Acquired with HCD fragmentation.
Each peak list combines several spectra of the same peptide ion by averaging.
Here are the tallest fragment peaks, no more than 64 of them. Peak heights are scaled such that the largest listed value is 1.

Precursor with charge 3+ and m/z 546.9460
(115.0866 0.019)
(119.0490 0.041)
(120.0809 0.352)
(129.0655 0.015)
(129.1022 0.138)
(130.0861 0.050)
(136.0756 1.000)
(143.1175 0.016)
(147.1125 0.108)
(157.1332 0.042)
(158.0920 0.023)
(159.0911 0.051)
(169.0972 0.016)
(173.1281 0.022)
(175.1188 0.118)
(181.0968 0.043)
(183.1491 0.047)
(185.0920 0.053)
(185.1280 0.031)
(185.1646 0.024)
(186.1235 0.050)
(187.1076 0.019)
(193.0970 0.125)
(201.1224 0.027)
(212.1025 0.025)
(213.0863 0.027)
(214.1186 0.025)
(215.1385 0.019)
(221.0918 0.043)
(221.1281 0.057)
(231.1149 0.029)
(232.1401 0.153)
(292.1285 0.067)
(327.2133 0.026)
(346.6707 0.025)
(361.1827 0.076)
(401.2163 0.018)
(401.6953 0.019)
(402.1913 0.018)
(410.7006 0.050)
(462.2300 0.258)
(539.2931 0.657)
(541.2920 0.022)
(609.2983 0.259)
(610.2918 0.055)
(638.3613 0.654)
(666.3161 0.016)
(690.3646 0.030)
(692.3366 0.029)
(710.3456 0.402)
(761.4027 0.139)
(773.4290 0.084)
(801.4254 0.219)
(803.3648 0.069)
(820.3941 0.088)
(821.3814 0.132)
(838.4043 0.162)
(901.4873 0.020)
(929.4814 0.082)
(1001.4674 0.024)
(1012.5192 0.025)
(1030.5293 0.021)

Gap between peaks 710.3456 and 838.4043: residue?
The distance between the peaks is 128.0587, which fits the residue mass of glutamine (Q), 128.0586.

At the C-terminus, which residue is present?
R = arginine.

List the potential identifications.
1. RLGPDVYQTFTEGR	99%

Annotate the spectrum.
[(120.0809, "imm F"), (136.0756, "imm Y"), (158.0920, "y1-NH3"), (175.1188, "y1"), (181.0968, "y3++"), (185.0920, "internal PD-CO"), (213.0863, "internal PD"), (232.1401, "y2"), (292.1285, "internal YQ"), (327.2133, "b3"), (346.6707, "y6-H2O++"), (361.1827, "y3"), (401.2163, "b7++"), (410.7006, "y7-H2O++"), (462.2300, "y4"), (539.2931, "b5"), (609.2983, "y5"), (610.2918, "y5 13C"), (638.3613, "b6"), (692.3366, "y6-H2O"), (710.3456, "y6"), (773.4290, "a7"), (801.4254, "b7"), (820.3941, "y7-H2O"), (821.3814, "y7-NH3"), (838.4043, "y7"), (901.4873, "a8"), (929.4814, "b8"), (1001.4674, "y8"), (1012.5192, "b9-H2O"), (1030.5293, "b9")]

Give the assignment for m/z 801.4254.
At m/z 801.4254 the ion is b7, which denotes the first 7 residues (RLGPDVY), charge 1+.

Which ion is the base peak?
For m/z 136.0756, the assignment is imm Y: the immonium ion of tyrosine.

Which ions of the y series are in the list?
y1, y2, y3, y4, y5, y6, y7 and y8.